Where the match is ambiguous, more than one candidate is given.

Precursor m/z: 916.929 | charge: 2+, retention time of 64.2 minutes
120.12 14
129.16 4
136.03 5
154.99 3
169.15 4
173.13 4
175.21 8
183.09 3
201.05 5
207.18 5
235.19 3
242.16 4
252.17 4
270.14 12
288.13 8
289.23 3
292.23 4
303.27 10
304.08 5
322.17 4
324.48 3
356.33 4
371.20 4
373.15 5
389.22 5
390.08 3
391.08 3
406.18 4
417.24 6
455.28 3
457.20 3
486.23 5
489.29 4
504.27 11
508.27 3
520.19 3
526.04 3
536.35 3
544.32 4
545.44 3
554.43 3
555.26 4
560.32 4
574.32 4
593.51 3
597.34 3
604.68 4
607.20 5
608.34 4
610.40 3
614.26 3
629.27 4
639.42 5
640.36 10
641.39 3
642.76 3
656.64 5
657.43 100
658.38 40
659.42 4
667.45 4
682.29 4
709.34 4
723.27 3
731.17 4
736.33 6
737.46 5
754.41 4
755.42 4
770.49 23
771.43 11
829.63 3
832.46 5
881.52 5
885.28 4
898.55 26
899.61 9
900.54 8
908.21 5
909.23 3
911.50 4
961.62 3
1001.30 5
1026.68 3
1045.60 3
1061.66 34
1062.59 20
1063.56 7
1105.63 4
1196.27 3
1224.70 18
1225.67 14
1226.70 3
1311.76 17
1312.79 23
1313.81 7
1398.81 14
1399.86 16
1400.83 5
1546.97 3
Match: EASFSSYYQIPAGEGAR (high, 99%)
Mods: none
Calculated monoisotopic mass: 1831.8377 Da
Matched intensity: 61%
Peak annotations: y1 +R = 175.21, y3 +GA = 303.27, y5 +GE = 489.29, y6 +A = 560.32, y7 +P = 657.43, y8 +I = 770.49, y9 +Q = 898.55, y10 +Y = 1061.66, y11 +Y = 1224.70, y12 +S = 1311.76, y13 +S = 1398.81, b3 +EAS = 288.13, b9 = 1063.56, y7-H2O = 639.42, y7-NH3 = 640.36, y9-NH3 = 881.52, b2-H2O = 183.09, b3-H2O = 270.14, b4-H2O = 417.24, b5-H2O = 504.27, b7-H2O = 754.41, b9-H2O = 1045.60, a2 = 173.13, imm(F) = 120.12, y7-NH3 13C = 641.39, y7 13C = 658.38, y8 13C = 771.43, y9 13C = 899.61, y10 13C = 1062.59, y11 13C = 1225.67, y13 13C = 1399.86

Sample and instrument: organism=Toxoplasma gondii. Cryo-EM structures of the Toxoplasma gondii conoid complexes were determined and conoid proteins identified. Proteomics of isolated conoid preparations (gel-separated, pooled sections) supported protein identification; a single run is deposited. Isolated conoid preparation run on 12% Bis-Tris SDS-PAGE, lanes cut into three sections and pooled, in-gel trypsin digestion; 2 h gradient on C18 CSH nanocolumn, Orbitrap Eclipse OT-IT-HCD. Digested with trypsin. Data were collected on Orbitrap Eclipse. Expect fragment mass errors of up to 0.5 m/z.